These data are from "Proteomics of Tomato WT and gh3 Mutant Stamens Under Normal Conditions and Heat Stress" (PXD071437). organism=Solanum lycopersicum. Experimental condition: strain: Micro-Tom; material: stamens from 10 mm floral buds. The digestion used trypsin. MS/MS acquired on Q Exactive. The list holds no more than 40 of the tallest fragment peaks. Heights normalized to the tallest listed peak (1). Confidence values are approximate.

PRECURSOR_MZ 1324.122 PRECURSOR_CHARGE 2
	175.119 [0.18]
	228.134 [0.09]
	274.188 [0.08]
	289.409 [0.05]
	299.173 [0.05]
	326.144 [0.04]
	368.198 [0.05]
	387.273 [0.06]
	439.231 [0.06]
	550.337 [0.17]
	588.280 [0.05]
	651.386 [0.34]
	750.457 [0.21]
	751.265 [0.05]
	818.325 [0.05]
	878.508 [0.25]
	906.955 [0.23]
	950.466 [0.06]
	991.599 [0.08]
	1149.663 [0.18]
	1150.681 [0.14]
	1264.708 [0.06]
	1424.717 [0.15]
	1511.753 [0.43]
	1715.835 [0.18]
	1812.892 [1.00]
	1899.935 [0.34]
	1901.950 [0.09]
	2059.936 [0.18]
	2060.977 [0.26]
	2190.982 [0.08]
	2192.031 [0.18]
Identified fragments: y1 +R (175.119); y2 +V (274.188); y3 +I (387.273); y4 +Y (550.337); y5 +T (651.386); y6 +V (750.457); y7 +Q (878.508); y8 +L (991.599); y10 +SA (1149.663); y11 +D (1264.708); y12 +C(+57.02) (1424.717); y13 +S (1511.753); y15 +GF (1715.835); y16 +P (1812.892); y16++ (906.955); y17 +S (1899.935); y17++ (950.466); y18 +C(+57.02) (2059.936); y19 +M (2190.982); b2 +LN (228.134); b3 +A (299.173); b6 +SAM (588.280); b4-H2O (368.198); b5-H2O (439.231); b8-NH3 (818.325)
Putative peptide: LNASAMC(+57.02)SPGFSC(+57.02)DSALQVTYIVR (0.99)
Chemical formula: C112H179N31O37S3 | Calculated monoisotopic mass: 2646.2240 Da | Backbone bonds with an ion: 19 of 23 | Species: Solanum lycopersicum